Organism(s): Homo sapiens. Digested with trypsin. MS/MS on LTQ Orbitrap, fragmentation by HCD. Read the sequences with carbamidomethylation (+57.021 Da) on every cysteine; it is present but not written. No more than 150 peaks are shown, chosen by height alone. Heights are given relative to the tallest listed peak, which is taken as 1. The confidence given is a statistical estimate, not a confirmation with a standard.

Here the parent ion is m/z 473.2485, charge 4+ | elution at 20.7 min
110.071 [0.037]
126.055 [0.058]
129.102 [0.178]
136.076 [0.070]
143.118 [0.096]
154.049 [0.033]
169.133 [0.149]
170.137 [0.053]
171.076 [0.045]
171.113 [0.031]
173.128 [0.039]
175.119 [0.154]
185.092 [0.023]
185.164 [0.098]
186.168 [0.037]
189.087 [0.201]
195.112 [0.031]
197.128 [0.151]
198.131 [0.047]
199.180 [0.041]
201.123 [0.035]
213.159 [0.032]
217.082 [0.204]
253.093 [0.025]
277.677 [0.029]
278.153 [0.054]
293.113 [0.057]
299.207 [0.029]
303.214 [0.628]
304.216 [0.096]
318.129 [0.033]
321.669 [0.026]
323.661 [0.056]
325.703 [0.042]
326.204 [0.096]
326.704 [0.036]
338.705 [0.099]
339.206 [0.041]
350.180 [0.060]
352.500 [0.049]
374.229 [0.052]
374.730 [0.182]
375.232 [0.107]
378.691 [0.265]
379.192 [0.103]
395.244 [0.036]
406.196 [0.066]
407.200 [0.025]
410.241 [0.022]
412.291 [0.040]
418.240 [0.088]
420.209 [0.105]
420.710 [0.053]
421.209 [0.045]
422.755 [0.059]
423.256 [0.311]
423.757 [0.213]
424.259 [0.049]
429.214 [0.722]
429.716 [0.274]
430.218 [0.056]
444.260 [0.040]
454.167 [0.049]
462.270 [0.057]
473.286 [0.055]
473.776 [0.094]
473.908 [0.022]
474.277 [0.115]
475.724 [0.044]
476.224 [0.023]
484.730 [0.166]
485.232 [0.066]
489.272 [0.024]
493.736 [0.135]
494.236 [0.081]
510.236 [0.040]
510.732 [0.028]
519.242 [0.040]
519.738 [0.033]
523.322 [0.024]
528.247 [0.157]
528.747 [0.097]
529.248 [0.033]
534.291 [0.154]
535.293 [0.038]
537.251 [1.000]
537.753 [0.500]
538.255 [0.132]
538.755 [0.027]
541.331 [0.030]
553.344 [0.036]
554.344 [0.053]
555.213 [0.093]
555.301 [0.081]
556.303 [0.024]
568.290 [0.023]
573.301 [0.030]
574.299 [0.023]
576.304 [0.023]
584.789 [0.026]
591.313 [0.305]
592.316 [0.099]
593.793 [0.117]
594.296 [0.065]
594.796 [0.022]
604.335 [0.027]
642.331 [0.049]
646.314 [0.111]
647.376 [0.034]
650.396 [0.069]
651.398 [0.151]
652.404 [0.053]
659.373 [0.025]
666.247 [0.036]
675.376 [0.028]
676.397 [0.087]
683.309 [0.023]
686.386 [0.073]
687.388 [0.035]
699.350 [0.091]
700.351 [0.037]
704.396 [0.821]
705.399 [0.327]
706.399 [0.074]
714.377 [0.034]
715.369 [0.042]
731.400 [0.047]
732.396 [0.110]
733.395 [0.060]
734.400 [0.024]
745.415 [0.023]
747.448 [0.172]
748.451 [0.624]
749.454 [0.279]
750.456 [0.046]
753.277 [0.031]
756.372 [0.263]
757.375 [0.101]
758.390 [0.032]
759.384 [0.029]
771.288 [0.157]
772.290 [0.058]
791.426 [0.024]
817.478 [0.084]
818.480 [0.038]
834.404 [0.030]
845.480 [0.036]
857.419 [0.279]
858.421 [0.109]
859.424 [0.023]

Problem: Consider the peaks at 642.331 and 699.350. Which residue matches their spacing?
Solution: The spacing of 57.019 matches glycine (G), whose residue mass is 57.021.

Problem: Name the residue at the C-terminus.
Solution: Arginine [R].

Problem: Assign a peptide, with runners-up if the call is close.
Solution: GLKYELISETGGSHDKR (confident)

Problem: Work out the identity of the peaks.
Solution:
* 110.071 = immonium H
* 136.076 = immonium Y
* 143.118 = a2
* 171.113 = b2
* 173.128 = IS-CO internal
* 175.119 = y1
* 189.087 = SE-CO internal
* 201.123 = IS internal
* 217.082 = SE internal
* 253.093 = HD internal
* 278.153 = y4++
* 293.113 = YE internal
* 299.207 = b3
* 303.214 = y2
* 304.216 = y2 isotope
* 318.129 = SET internal
* 321.669 = y5++
* 350.180 = y6++
* 378.691 = y7++
* 379.192 = y7++ isotope
* 406.196 = YEL internal
* 407.200 = YEL internal isotope
* 418.240 = y3
* 420.209 = y8-H2O++
* 420.710 = y8-H2O++ isotope
* 421.209 = KYE internal
* 429.214 = y8++
* 429.716 = y8++ isotope
* 430.218 = y8++ 2nd isotope
* 444.260 = b4-H2O
* 462.270 = b4
* 484.730 = y9-H2O++
* 485.232 = y9-H2O++ isotope
* 493.736 = y9++
* 494.236 = y9++ isotope
* 528.247 = y10-H2O++
* 528.747 = y10-H2O++ isotope
* 529.248 = y10-H2O++ 2nd isotope
* 534.291 = LKYE internal
* 535.293 = LKYE internal isotope
* 537.251 = y10++
* 537.753 = y10++ isotope
* 538.255 = y10++ 2nd isotope
* 538.755 = y10++ 3rd isotope
* 555.301 = y4
* 556.303 = y4 isotope
* 573.301 = b5-H2O
* 574.299 = b5-H2O isotope
* 584.789 = y11-H2O++
* 591.313 = b5
* 592.316 = b5 isotope
* 593.793 = y11++
* 594.296 = y11++ isotope
* 594.796 = y11++ 2nd isotope
* 642.331 = y5
* 676.397 = a6
* 686.386 = b6-H2O
* 687.388 = b6-H2O isotope
* 699.350 = y6
* 700.351 = y6 isotope
* 704.396 = b6
* 705.399 = b6 isotope
* 706.399 = b6 2nd isotope
* 756.372 = y7
* 757.375 = y7 isotope
* 817.478 = b7
* 818.480 = b7 isotope
* 857.419 = y8
* 858.421 = y8 isotope
* 859.424 = y8 2nd isotope

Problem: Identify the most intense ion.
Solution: Ion y10++ is the peak at m/z 537.251: the last 10 residues (SETGGSHDKR), charge 2+.

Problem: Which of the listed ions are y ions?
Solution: y1, y2, y3, y4, y5, y6, y7, y8, y9, y10 and y11.